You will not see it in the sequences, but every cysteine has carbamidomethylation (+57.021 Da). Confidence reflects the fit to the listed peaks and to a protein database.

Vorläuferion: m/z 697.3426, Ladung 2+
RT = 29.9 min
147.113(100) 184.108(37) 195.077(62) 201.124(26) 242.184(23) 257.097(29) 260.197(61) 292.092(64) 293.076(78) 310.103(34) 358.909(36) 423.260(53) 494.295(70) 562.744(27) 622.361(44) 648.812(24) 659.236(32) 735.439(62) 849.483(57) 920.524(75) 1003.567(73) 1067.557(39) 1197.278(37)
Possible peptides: {"NPDM[+15.9949]ANIQAYLK": "99%"}
Molecular formula: C60H96N16O20S
Calculated monoisotopic mass: 1392.6708 Da
Share of listed intensity explained: 61%
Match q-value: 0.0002
Observed mass: 1392.671 Da
Residues whose order the peaks leave open: N1-D3
Peak assignments:
147.113(100)(y1) 184.108(37)(a2) 195.077(62)(b2-NH3) 201.124(26)(none) 242.184(23)(none) 257.097(29)(none) 260.197(61)(y2) 292.092(64)(none) 293.076(78)(none) 310.103(34)(b3-NH3) 358.909(36)(none) 423.260(53)(y3) 494.295(70)(y4) 562.744(27)(none) 622.361(44)(y5) 648.812(24)(none) 659.236(32)(none) 735.439(62)(y6) 849.483(57)(y7) 920.524(75)(y8) 1003.567(73)(none) 1067.557(39)(y9) 1197.278(37)(none)

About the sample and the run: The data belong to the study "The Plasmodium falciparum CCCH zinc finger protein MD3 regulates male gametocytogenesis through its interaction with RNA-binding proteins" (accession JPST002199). Protease used: trypsin. MS2 fragmentation method: HCD.